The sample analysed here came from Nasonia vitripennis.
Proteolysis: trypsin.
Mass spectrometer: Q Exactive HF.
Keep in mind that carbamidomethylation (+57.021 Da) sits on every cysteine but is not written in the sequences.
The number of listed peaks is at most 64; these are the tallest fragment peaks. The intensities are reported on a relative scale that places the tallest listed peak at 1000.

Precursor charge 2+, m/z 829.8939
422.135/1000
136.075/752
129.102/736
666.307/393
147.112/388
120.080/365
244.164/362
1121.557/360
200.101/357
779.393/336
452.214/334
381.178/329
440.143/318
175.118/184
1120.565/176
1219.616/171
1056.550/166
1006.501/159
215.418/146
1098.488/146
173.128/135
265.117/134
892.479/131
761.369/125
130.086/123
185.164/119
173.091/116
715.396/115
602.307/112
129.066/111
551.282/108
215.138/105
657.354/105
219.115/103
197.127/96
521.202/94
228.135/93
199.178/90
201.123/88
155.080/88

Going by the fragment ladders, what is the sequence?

Precursor record: m/z 829.8939 | charge 2+ | neutral mass 1657.773 Da.

Stepping through the y ions from the C-terminus, beginning from water plus a proton (19.018):
y1 147.112: +128.094 = K
y3 381.178: +234.066 = possibly M(+15.99) + S
y4 452.214: +71.036 = A
y5 551.282: +99.068 = V
y6 666.307: +115.025 = D
y7 779.393: +113.086 = L/I
y8 892.479: +113.086 = L/I
y10 1120.565: +228.086 = possibly M + P, or N + N
y11 1219.616: +99.051 = V
From: last y ion; to: whole peptide (MH+); difference: 439.16 = an unresolved gap

Together the steps give [439.16 Da]V[228.086 Da]LLDVA[234.066 Da]K, with each open stretch written as its mass. L is written for L/I.

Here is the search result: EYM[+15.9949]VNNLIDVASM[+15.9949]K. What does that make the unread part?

439.16 = EYM[+15.9949] (calculated 439.141)
228.086 = NN (calculated 228.086)
234.066 = SM[+15.9949] (calculated 234.067)
Whole peptide: calculated 1657.769 Da, measured 1657.773.

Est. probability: 0.99
Ions assigned: 422.135 (b(3)-H2O+), 136.075 (Y immonium), 129.102 (y(1)-H2O+), 666.307 (y(6)+), 147.112 (y(1)+), 779.393 (y(7)+), 452.214 (y(4)+), 381.178 (y(3)+), 440.143 (b(3)+), 1120.565 (y(10)+), 1219.616 (y(11)+), 265.117 (a(2)+), 892.479 (y(8)+), 130.086 (y(1)-NH3+), 715.396 (y(7)-CH4SO+), 602.307 (y(6)-CH4SO+), 551.282 (y(5)+), 521.202 (b(4)-H2O+), 228.135 (int. NL)